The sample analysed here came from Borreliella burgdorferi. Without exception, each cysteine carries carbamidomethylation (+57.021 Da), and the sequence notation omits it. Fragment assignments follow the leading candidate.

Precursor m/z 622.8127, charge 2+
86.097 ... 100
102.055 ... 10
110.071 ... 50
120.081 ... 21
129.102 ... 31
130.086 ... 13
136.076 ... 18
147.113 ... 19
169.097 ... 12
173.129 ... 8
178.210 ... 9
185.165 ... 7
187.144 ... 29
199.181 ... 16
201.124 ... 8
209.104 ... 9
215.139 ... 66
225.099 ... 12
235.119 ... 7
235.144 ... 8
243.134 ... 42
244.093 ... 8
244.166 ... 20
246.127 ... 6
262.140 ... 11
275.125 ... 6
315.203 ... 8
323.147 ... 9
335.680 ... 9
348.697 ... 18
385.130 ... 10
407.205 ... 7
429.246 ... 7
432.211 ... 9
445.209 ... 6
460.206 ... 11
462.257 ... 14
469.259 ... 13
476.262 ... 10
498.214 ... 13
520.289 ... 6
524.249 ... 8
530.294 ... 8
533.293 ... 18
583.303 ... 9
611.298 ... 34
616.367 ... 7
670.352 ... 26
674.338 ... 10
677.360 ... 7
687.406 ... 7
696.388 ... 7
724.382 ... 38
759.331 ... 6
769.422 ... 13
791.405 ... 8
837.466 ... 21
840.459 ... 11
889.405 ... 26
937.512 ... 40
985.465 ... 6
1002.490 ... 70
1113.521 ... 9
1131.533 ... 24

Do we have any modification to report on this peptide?
Yes. The peptide carries the following: phosphorylation on Y5.

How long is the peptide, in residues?
9 residues.

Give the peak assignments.
imm L/I	86.10
imm E	102.06
imm Y	136.08
a2+	215.14
b2+	243.13
y6++	445.21
y4+	533.29
y6+	889.41
y7-NH3+	985.47
y7+	1002.49
y8-H2O+	1113.52
y8+	1131.53

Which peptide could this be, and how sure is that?
LEILY[Phospho]EKKE
ID confidence: 0.99

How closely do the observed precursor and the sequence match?
Calc. m/z 622.8123, error +0.6 ppm.

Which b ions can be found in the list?
b2.

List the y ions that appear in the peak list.
y4, y6, y7 and y8.

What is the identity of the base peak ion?
Ion: imm L/I. m/z: 86.097. Corresponds to the immonium ion of leucine or isoleucine.